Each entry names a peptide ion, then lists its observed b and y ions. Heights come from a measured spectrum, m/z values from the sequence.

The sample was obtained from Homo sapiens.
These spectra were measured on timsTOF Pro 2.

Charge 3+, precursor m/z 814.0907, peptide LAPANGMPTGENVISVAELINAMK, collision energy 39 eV
282.1812 26 b3
349.1904 4 y3
353.2183 19 b4
463.2333 31 y4
467.2613 33 b5
524.2827 31 b6
576.3174 94 y5
594.8365 44 y11 2+
644.3707 18 y12 2+
655.3232 71 b7
689.4014 61 y6
752.3760 13 b8
818.4440 27 y7
853.4236 26 b9
889.4811 100 y8
893.4744 26 y17 2+
910.4451 7 b10
988.5496 34 y9
1039.4877 14 b11
1075.5817 93 y10
1153.5306 33 b12
1188.6656 21 y11
1252.5990 24 b13
1365.6831 8 b14

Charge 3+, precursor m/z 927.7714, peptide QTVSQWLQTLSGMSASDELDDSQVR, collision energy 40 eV
274.1874 57 y2
544.2726 62 b5
604.3049 51 y5
661.2969 100 y12 2+
719.3318 85 y6
730.3519 92 b6
832.4159 34 y7
843.4359 35 b7
971.4945 41 b8
1072.5422 78 b9
1076.4855 53 y9
1163.5175 25 y10
1234.5546 58 y11
1321.5867 81 y12
1460.7202 59 b13
1509.6486 35 y14

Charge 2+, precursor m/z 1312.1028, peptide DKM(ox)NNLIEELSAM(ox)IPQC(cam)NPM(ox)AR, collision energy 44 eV
989.4291 59 y8
1102.5132 63 y9
1103.5038 79 b9
1249.5486 75 y10
1303.6199 15 b11
1320.5857 85 y11
1374.6570 53 b12
1521.6924 100 b13
1634.7764 37 b14

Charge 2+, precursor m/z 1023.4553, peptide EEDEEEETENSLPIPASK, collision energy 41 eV
305.1819 70 y3
402.2347 75 y4
612.3715 57 y6
632.2046 57 b5
725.4556 54 y7
812.4876 42 y8
890.2898 11 b7
926.5306 53 y9
1055.5731 19 y10
1156.6208 100 y11
1285.6635 25 y12
1414.7061 24 y13
1434.5391 33 b12
1644.6759 27 b14

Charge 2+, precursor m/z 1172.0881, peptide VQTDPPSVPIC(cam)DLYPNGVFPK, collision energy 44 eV
244.1656 47 y2
391.2340 60 y3
444.2089 100 b4
541.2617 46 b5
547.3239 41 y5
638.3144 59 b6
725.3464 16 b7
758.4196 78 y7
824.4149 78 b8
921.4677 33 b9
921.4829 33 y8
1034.5516 70 b10
1309.6093 70 b12
1422.6934 10 b13
1519.7614 82 y13

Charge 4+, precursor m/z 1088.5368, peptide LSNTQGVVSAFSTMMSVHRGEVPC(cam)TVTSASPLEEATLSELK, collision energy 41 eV
416.2140 46 b4
544.2725 100 b5
601.2940 41 b6
615.3348 43 y11 2+
690.4033 30 y6
799.4308 21 b8
837.9434 54 y16 2+
890.4829 30 y8
939.4479 43 b18 2+
1017.4984 36 b19 2+
1019.5255 32 y9
1104.5684 18 b11
1160.0647 41 b22 2+
1208.5911 14 b23 2+
1229.6624 18 y11
1316.6943 36 y12